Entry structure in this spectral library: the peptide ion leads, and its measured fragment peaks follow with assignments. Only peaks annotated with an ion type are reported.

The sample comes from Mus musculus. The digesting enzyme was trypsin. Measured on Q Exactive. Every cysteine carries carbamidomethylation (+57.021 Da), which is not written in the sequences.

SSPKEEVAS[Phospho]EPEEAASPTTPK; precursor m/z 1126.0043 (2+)
m/z=129.102 I=35.3 ann=y1-H2O
m/z=130.087 I=4.6 ann=y1-NH3
m/z=147.113 I=4.5 ann=y1
m/z=157.096 I=2.8 ann=internal SP-CO
m/z=185.092 I=5.2 ann=internal SP
m/z=226.155 I=100.0 ann=y2-H2O
m/z=244.166 I=54.3 ann=y2
m/z=254.113 I=4.0 ann=b3-H2O
m/z=337.186 I=6.5 ann=internal PKE-H2O
m/z=345.213 I=14.1 ann=y3
m/z=355.198 I=6.3 ann=internal PKE
m/z=382.211 I=3.9 ann=b4-H2O
m/z=400.219 I=4.2 ann=b4
m/z=484.240 I=17.1 ann=internal PKEE
m/z=511.251 I=18.6 ann=b5-H2O
m/z=525.302 I=5.1 ann=y5-H2O
m/z=529.262 I=26.0 ann=b5
m/z=543.314 I=73.4 ann=y5
m/z=583.308 I=52.9 ann=internal PKEEV
m/z=630.346 I=29.3 ann=y6
m/z=640.292 I=4.3 ann=b6-H2O
m/z=654.345 I=21.6 ann=internal PKEEVA
m/z=658.300 I=16.8 ann=b6
m/z=701.381 I=11.9 ann=y7
m/z=757.372 I=18.8 ann=b7
m/z=772.418 I=15.5 ann=y8
m/z=828.408 I=6.3 ann=b8
m/z=989.981 I=21.4 ann=y19-H3PO4(2+)
m/z=1026.475 I=6.6 ann=b10-H3PO4
m/z=1077.013 I=16.7 ann=precursor-H3PO4(2+)
m/z=1256.600 I=5.4 ann=y12
m/z=1325.613 I=19.1 ann=y13-H3PO4
m/z=1381.617 I=4.9 ann=b13-H3PO4
m/z=1396.658 I=56.0 ann=y14-H3PO4
m/z=1624.772 I=15.6 ann=y16-H3PO4
m/z=1753.806 I=15.2 ann=y17-H3PO4
Confidence: almost certain, 99%

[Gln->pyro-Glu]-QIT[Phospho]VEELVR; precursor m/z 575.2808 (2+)
m/z=175.119 I=26.2 ann=y1
m/z=197.129 I=8.4 ann=a2
m/z=225.122 I=8.3 ann=b2
m/z=259.092 I=4.5 ann=internal EE
m/z=274.187 I=10.0 ann=y2
m/z=308.162 I=31.7 ann=b3-H3PO4
m/z=387.273 I=17.9 ann=y3
m/z=406.138 I=18.0 ann=b3
m/z=407.228 I=7.8 ann=b4-H3PO4
m/z=498.309 I=5.1 ann=y4-H2O
m/z=516.312 I=35.3 ann=y4
m/z=627.346 I=7.9 ann=y5-H2O
m/z=645.356 I=100.0 ann=y5
m/z=744.429 I=9.4 ann=y6
Confidence: almost certain, 99%

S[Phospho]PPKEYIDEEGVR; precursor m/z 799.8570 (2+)
m/z=167.082 I=10.8 ann=b2-H3PO4
m/z=175.119 I=23.5 ann=y1
m/z=264.134 I=100.0 ann=b3-H3PO4
m/z=331.210 I=54.2 ann=y3
m/z=589.290 I=53.9 ann=y5
m/z=704.324 I=28.9 ann=y6
m/z=716.352 I=14.3 ann=y12(2+)
m/z=750.871 I=72.5 ann=precursor-H3PO4(2+)
m/z=817.405 I=20.8 ann=y7
m/z=980.469 I=29.8 ann=y8
m/z=1109.508 I=70.7 ann=y9
m/z=1237.588 I=30.0 ann=y10
m/z=1334.674 I=17.4 ann=y11
Confidence: almost certain, 99%

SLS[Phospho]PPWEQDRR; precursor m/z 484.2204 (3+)
m/z=166.113 I=4.9 ann=y2(2+)
m/z=173.128 I=100.0 ann=a2
m/z=175.119 I=38.3 ann=y1
m/z=201.124 I=19.5 ann=b2
m/z=270.145 I=5.1 ann=b3-H3PO4
m/z=331.219 I=34.8 ann=y2
m/z=445.214 I=8.8 ann=y6(2+)
m/z=493.743 I=36.3 ann=y7(2+)
m/z=542.269 I=22.4 ann=y8(2+)
m/z=576.784 I=8.8 ann=y9-H3PO4(2+)
m/z=656.266 I=5.0 ann=internal PWEQD
m/z=969.445 I=5.8 ann=y7-NH3
Confidence: almost certain, 99%

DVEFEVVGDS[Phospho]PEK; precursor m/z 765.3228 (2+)
m/z=120.081 I=12.4 ann=immonium F
m/z=129.102 I=5.1 ann=y1-H2O
m/z=130.086 I=2.7 ann=y1-NH3
m/z=147.113 I=9.0 ann=y1
m/z=187.108 I=100.0 ann=a2
m/z=199.107 I=1.4 ann=internal PE-CO
m/z=201.123 I=5.8 ann=internal VE-CO
m/z=215.103 I=52.3 ann=b2
m/z=227.102 I=5.3 ann=internal PE
m/z=229.118 I=8.3 ann=internal VE
m/z=249.123 I=11.2 ann=internal EF-CO
m/z=259.108 I=11.5 ann=internal EF-H2O
m/z=276.153 I=1.7 ann=y2
m/z=277.118 I=17.9 ann=internal EF
m/z=326.135 I=1.4 ann=b3-H2O
m/z=344.145 I=28.6 ann=b3
m/z=355.197 I=2.2 ann=y3-H2O
m/z=373.208 I=24.8 ann=y3
m/z=376.185 I=2.7 ann=internal VEF
m/z=406.161 I=7.9 ann=y7(2+)
m/z=442.229 I=15.2 ann=y4-H3PO4
m/z=473.198 I=2.2 ann=b4-H2O
m/z=491.214 I=7.1 ann=b4
m/z=505.227 I=2.3 ann=internal VEFE
m/z=540.208 I=6.7 ann=y4
m/z=557.257 I=8.1 ann=y5-H3PO4
m/z=614.275 I=24.6 ann=y6-H3PO4
m/z=620.258 I=4.7 ann=b5
m/z=712.253 I=23.7 ann=y6
m/z=713.351 I=21.9 ann=y7-H3PO4
m/z=719.322 I=1.4 ann=b6
m/z=793.305 I=1.5 ann=y7-H2O
m/z=811.325 I=17.5 ann=y7
m/z=910.390 I=12.7 ann=y8
m/z=941.460 I=8.6 ann=y9-H3PO4
m/z=1021.420 I=2.8 ann=y9-H2O
m/z=1088.526 I=10.0 ann=y10-H3PO4
m/z=1186.499 I=2.8 ann=y10
m/z=1297.534 I=1.9 ann=y11-H2O
Confidence: almost certain, 99%